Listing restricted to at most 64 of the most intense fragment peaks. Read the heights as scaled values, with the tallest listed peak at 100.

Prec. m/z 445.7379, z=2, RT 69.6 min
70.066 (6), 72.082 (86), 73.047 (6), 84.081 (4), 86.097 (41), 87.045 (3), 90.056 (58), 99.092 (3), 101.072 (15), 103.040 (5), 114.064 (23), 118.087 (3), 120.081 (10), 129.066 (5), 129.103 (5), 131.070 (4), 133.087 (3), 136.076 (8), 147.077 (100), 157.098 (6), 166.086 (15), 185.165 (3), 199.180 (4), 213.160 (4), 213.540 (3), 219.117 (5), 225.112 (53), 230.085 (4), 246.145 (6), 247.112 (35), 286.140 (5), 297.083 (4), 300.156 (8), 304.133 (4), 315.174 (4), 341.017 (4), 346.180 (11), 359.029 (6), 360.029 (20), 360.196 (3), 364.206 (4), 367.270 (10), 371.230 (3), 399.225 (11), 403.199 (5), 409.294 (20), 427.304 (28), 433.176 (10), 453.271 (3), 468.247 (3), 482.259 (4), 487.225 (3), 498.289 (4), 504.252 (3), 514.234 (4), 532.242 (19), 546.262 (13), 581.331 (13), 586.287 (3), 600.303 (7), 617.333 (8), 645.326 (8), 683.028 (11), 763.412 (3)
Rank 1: VM[Oxidation]VGELVGA - very strong
Mods: oxidation on M2 | Precursor error: +3.7 ppm | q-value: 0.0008 | Protein match: Nucleolar protein 58 (NOP58, Q9Y2X3) | Taxon: Homo sapiens | Residues whose order the peaks leave open: V1-M2
Assigned peaks: 90.056 [y1 +A], 147.077 [y2 +G], 246.145 [y3 +V], 247.112 [b2 +VM[Oxidation]], 346.180 [b3 +V], 403.199 [b4 +G], 532.242 [b5 +E], 645.326 [b6 +L], 129.066 [y2-18], 468.247 [b5-64], 514.234 [b5-18], 581.331 [b6-64], 219.117 [a2], 504.252 [a5], 617.333 [a6], 129.103 [internal-VG-28], 157.098 [internal-VG], 185.165 [internal-LV-28], 213.160 [internal-LV], 286.140 [internal-VGE], 300.156 [internal-GEL], 304.133 [internal-M[Oxidation]VG], 399.225 [internal-VGEL], 433.176 [internal-M[Oxidation]VGE], 72.082 [imm. V], 86.097 [imm. L/I]

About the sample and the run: The sample was sourced from Homo sapiens. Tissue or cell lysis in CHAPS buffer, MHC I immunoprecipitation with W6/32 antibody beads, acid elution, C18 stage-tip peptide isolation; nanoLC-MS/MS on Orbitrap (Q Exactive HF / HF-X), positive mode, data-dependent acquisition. Experimental condition: extract: MHC class I immunoprecipitated peptides. Protease: none.